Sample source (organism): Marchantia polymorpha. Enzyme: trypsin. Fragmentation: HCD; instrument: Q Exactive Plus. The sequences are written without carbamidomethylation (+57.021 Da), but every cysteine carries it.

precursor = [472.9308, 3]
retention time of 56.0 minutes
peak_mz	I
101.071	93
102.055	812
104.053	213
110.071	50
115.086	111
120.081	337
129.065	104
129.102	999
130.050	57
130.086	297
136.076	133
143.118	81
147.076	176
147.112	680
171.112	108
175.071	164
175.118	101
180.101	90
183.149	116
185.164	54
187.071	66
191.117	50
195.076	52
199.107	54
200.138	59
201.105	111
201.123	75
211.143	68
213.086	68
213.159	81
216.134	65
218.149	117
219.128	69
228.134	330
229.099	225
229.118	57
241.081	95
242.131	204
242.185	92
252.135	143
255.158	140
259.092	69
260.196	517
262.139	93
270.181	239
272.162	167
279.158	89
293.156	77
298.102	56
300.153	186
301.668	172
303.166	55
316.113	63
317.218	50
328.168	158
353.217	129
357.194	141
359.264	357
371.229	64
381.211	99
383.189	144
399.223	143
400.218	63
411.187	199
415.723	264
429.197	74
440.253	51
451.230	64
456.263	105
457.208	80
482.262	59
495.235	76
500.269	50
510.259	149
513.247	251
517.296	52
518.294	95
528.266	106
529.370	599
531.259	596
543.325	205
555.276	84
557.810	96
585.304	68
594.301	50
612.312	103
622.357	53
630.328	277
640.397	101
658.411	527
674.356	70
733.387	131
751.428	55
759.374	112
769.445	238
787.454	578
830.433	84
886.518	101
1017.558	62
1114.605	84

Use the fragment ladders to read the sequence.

For precursor m/z 472.9308 and charge 3+: neutral mass 1415.771 Da.

In the y series, reading runs from the C-terminus and begins at water plus a proton (19.018):
y1 147.112: +128.094 = K
y2 260.196: +113.084 = L/I
y3 359.264: +99.068 = V
y5 529.370: +170.106 = possibly A + V, or G + L/I
y6 658.411: +129.041 = E
y7 787.454: +129.043 = E
y8 886.518: +99.064 = V
y9 1017.558: +131.040 = M
y10 1114.605: +97.047 = P
Step from the last y ion to MH+: 302.17 = an unresolved gap

In the b series, reading runs from the N-terminus and begins at a proton (1.007):
b2 175.071: +174.064 = a mass that would fit S + S
b3 303.166: +128.095 = K
b4 400.218: +97.052 = P
b5 531.259: +131.041 = M
b6 630.328: +99.069 = V
b7 759.374: +129.046 = E

So far the sequence reads [174.064]KPMVEE[170.106]VLK, with masses in place of the unread parts. Each L may be isoleucine.

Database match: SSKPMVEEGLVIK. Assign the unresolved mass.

174.064: SS, 174.064 by calculation
170.106: GL, 170.106 by calculation
The peptide's calculated mass is 1415.769 Da.

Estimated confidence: very high
Fragment assignments: 102.06: Imm-E | 104.05: Imm-M | 129.10: y1-H2O | 130.09: y1-NH3 | 147.08: a2 | 147.11: y1 | 175.07: b2 | 242.19: y2-H2O | 260.20: y2 | 270.18: int(GLV) | 298.10: int(EEG-H2O) | 300.15: int(EGL) | 303.17: b3 | 316.11: int(EEG) | 328.17: int(PMV) | 357.19: int(KPM) | 359.26: y3 | 383.19: b4-NH3 | 399.22: int(EGLV) | 400.22: b4 | 429.20: int(EEGL) | 456.26: int(KPMV) | 457.21: int(PMVE) | 513.25: b5-H2O | 529.37: y5 | 531.26: b5 | 557.81: y10²⁺ | 612.31: b6-H2O | 630.33: b6 | 640.40: y6-H2O | 658.41: y6 | 759.37: b7 | 769.45: y7-H2O | 787.45: y7 | 886.52: y8 | 1017.56: y9 | 1114.61: y10